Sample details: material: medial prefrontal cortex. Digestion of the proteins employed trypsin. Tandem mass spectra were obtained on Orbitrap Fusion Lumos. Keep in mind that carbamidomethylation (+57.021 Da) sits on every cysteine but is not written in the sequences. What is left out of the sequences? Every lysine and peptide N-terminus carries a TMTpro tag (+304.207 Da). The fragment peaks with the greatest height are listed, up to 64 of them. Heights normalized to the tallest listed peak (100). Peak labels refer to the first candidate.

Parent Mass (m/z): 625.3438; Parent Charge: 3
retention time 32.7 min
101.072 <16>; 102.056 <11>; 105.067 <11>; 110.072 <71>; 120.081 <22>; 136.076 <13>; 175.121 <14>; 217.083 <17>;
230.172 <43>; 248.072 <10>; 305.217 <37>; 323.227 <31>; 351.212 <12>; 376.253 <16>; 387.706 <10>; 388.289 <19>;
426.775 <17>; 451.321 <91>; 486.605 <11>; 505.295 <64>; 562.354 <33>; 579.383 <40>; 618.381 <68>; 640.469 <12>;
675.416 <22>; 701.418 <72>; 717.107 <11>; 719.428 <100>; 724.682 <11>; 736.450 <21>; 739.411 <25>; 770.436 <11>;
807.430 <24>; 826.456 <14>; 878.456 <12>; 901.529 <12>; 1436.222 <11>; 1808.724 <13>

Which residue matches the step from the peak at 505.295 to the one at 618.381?
The peaks are 113.086 apart, matching leucine or isoleucine (L/I) with residue mass 113.084.

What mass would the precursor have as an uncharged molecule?
1873.010 Da, the result of (m/z minus 1.00728) times 3.

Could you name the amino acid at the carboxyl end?
Lysine, K.

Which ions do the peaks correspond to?
- 101.072: immonium Q
- 102.056: immonium E
- 217.083: int. SE
- 248.072: int. SC
- 305.217: cleaved tag
- 376.253: b1
- 451.321: y1
- 505.295: b2
- 562.354: y2-NH3
- 579.383: y2
- 618.381: b3
- 701.418: b4-H2O
- 719.428: b4
- 739.411: y3
- 901.529: b6-H2O

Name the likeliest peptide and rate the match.
AELTISESCQK
Conf.: 0.90

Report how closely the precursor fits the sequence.
Calculated m/z 625.3443 implies an error of -0.9 ppm.

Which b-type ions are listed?
b1, b2, b3 and b4.